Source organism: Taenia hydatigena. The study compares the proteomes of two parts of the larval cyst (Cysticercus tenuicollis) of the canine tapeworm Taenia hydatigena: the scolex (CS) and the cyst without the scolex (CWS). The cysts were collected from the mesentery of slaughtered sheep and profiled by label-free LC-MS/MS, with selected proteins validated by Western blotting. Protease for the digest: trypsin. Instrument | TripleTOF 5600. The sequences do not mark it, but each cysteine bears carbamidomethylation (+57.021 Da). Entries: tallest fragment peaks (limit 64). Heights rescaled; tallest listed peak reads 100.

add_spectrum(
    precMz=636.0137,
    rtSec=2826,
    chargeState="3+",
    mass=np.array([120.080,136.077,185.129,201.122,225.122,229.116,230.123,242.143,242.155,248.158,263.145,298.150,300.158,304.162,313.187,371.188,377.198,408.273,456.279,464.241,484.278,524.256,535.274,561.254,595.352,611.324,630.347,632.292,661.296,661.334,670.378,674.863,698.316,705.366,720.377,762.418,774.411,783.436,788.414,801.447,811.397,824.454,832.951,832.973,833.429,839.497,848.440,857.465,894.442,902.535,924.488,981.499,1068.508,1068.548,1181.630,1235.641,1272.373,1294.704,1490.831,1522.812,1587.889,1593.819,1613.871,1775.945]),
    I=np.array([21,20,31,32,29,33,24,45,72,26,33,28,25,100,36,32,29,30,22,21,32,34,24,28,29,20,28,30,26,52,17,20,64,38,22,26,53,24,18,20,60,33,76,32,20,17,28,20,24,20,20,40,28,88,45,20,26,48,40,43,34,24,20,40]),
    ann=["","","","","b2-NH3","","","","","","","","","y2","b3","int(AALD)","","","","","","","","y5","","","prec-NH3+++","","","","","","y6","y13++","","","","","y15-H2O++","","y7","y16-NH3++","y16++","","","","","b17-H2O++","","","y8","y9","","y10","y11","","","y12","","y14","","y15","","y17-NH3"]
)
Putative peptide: LQAALDLLSGILHAADER
Certainty: 0.99
Modifications: none; Theoretical neutral mass: 1905.0320 Da; Intensity explained: 42%; Backbone bonds with an ion: 13 of 17; Order not shown by the fragments: L1-Q2, A14-D16, E17-R18